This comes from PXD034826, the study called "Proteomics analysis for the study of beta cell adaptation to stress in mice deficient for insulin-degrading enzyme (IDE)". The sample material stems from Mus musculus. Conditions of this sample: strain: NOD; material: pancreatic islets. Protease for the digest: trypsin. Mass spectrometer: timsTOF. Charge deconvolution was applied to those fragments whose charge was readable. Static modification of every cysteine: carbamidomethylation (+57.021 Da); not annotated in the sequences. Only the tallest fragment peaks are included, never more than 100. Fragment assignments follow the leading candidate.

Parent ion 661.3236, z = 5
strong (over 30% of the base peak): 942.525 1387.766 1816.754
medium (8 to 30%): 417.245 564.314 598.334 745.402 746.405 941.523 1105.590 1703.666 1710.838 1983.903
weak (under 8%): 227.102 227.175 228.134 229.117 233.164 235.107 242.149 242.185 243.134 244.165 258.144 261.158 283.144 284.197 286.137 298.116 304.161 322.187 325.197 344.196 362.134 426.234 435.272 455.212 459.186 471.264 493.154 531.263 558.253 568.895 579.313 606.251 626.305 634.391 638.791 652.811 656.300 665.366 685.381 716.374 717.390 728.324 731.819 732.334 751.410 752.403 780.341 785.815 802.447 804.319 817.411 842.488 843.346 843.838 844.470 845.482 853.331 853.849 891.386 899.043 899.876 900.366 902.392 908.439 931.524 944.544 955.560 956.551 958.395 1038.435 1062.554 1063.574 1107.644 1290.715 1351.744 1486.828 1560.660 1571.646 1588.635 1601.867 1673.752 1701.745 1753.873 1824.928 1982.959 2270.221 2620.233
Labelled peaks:
y2	304.161
internal-PAR	325.197
y3	417.245
b4	455.212
y4	564.314
y5	665.366
y12-H2O²⁺	685.381
y6	752.403
y9	1063.574
y11	1290.715
y12	1387.766
y13	1486.828
a13	1560.660
b13	1588.635
y14	1601.867
b14	1701.745
b15	1816.754
b23-H2O	2620.233
Best match: IPEDEIWQPEPESLDVPARPITSTFLER with a calcium ion in place of two protons (+37.947 Da); the site is not settled - tentative, 40%